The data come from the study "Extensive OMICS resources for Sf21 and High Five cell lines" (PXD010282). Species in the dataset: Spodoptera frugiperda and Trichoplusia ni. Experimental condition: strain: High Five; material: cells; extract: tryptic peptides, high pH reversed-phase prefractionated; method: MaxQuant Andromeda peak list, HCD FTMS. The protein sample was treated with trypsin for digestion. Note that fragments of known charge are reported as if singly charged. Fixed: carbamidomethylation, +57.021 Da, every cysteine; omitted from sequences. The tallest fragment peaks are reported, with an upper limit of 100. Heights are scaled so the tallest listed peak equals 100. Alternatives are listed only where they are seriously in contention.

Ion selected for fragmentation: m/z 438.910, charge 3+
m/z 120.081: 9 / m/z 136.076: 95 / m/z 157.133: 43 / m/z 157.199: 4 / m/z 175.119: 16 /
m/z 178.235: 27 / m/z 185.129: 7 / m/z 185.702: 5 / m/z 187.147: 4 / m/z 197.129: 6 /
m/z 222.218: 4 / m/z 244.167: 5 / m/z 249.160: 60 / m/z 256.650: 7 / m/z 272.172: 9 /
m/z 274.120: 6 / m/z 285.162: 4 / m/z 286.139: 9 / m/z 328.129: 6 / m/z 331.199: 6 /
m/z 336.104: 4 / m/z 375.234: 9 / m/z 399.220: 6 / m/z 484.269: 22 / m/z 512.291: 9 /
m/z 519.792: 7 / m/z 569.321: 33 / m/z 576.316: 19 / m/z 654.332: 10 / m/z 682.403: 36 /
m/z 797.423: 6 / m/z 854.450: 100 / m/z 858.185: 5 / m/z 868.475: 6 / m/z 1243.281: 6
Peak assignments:
- y8, 854.450
- Y immonium, 136.076
- a2, 249.160
- internal LA-CO, 157.133
- y6, 682.403
- y5, 569.321
- y9++, 484.269
- y1, 175.119
- y3, 375.234
- y4, 512.291
- internal LGD, 286.139
- y10++, 519.792
- internal LA, 185.129
- y4++, 256.650
- y7, 797.423
- y7++, 399.220
- y5++, 285.162
Candidate: YLALGDLGHVTR
Posterior probability: 0.99
Chemical formula: C59H95N17O17
Theoretical neutral mass: 1313.7092 Da
Intensity explained: 77%
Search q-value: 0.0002
Measured neutral mass: 1313.708 Da